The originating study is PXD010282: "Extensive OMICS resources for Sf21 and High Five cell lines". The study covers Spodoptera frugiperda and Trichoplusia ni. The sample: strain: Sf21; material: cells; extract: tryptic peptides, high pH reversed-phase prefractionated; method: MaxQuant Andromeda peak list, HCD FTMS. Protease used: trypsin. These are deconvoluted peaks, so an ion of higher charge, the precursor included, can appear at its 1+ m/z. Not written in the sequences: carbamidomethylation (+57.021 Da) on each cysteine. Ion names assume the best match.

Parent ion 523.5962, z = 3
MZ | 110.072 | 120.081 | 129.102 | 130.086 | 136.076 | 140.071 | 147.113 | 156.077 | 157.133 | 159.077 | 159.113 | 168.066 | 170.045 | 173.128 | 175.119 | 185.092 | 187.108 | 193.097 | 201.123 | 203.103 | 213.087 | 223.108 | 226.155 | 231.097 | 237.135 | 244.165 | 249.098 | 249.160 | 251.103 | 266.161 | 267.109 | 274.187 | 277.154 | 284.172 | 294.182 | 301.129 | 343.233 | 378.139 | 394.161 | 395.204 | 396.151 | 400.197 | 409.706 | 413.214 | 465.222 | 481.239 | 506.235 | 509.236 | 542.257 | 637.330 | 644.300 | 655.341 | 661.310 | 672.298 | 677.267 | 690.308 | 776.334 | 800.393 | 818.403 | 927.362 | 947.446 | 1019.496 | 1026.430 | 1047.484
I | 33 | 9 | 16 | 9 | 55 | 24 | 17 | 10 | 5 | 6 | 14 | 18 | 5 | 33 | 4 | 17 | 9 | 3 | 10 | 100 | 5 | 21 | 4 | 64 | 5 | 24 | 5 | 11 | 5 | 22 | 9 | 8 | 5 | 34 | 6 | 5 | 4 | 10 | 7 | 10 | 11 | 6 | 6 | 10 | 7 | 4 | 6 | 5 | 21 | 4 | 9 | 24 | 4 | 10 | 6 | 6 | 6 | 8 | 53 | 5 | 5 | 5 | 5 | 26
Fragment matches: 110.072 is Imm-H; 120.081 is Imm-F; 129.102 is y1-H2O; 130.086 is y1-NH3; 136.076 is Imm-Y; 147.113 is y1; 159.113 is a2; 187.108 is b2; 226.155 is y2-H2O; 244.165 is y2; 343.233 is y3; 1019.496 is y8
Possible peptides:
  VSISYDNFYHVPK - fairly confident, 90%
Mods: none
Molecular formula: C74H105N17O21
Precursor error: -0.2 ppm
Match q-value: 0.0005
Observed mass: 1567.767 Da